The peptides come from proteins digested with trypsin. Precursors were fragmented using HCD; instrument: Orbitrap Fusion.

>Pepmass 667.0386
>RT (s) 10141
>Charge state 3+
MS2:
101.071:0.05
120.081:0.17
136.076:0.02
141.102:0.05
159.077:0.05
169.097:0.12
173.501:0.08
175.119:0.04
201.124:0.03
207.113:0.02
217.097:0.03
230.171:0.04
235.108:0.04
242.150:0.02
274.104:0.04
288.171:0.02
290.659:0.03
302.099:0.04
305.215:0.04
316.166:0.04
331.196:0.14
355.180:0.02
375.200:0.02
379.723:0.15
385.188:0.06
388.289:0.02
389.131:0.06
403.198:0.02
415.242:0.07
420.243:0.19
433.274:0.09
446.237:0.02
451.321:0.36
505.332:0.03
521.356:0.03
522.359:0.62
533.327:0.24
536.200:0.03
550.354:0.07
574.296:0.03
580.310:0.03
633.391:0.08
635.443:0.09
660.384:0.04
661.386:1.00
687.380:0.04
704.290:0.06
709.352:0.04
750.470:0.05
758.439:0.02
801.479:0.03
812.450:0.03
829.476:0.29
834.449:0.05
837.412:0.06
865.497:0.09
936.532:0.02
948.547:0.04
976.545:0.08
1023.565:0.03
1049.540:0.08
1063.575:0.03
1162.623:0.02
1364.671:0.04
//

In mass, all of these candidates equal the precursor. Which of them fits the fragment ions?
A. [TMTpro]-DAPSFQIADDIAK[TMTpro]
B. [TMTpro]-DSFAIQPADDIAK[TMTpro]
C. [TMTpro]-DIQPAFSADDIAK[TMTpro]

Select C ([TMTpro]-DIQPAFSADDIAK[TMTpro]).

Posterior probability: 99%
Annotation:
661.386	b3
522.359	y2
451.321	y1
829.476	b5
533.327	b2
420.243	b1
120.081	imm F
169.097	int(PA)
635.443	y3
865.497	y5
633.391	a3
976.545	b6
389.131	int(SADD)
159.077	int(SA)
141.102	int(PA-CO)
750.470	y4
101.071	imm Q
305.215	cleaved tag
1364.671	b10
302.099	int(ADD)
235.108	int(FS)
274.104	int(SAD)
316.166	int(PAF)
948.547	a6
801.479	a5
1023.565	y7
217.097	int(FS-H2O)
812.450	b5-NH3
505.332	a2
1063.575	b7
758.439	b4
207.113	int(FS-CO)
936.532	y6
242.150	int(IQ)
403.198	int(PAFS)
Likely also present: [TMTpro]-QM[Oxidation]EQISQFLQAAER/3 at m/z 667.01, with y1 175.119, y3 375.200, y4 446.237, y5 574.296, b2 580.310, y6 687.380, b3 709.352, y7 834.449, b4 837.412, y9 1049.540, y10 1162.623